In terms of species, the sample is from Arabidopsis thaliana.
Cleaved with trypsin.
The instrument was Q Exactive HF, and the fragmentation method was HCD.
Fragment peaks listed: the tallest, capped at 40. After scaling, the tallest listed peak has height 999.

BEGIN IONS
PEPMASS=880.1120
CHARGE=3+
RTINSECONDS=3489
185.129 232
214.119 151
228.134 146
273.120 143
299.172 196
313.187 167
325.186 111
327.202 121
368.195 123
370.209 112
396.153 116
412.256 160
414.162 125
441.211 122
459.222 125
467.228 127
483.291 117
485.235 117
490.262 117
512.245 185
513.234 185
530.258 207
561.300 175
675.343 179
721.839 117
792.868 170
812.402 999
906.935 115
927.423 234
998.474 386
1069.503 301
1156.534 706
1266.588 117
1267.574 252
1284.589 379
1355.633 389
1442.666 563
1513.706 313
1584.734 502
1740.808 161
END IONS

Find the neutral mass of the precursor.
2637.314 Da [(m/z − 1.00728) × 3].

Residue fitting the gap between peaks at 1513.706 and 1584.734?
The step is 71.028; alanine (A) has residue mass 71.037 and matches it.

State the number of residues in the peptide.
Peptide length = 28 residues.

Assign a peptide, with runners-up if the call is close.
ASGTNVIALAGVAASAQSAADHNATVDR
Assignment confidence: 99%
Alternative assignments: none

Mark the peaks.
y4 = 490.262, y5 = 561.300, y6 = 675.343, y7 = 812.402, y8 = 927.423, y9 = 998.474, y10 = 1069.503, y11 = 1156.534, y12 = 1284.589, y13 = 1355.633, y14 = 1442.666, y14^2+ = 721.839, y15 = 1513.706, y16 = 1584.734, y16^2+ = 792.868, b6 = 530.258, y2-17 = 273.120, y12-18 = 1266.588, y12-17 = 1267.574, b5-17 = 414.162, b6-18 = 512.245, b6-17 = 513.234, internal-IA = 185.129, internal-NV = 214.119, internal-AGV = 228.134, internal-AGVA = 299.172, internal-ALAG = 313.187, internal-NVI = 327.202

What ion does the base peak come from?
You are looking at y7 at m/z 812.402, which corresponds to the last 7 residues (HNATVDR), charge 1+.

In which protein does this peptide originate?
Late embryogenesis abundant protein 32 (ECP31, Q9LJ95), residues 163 to 190; the same sequence is also encoded elsewhere (other genes: 2).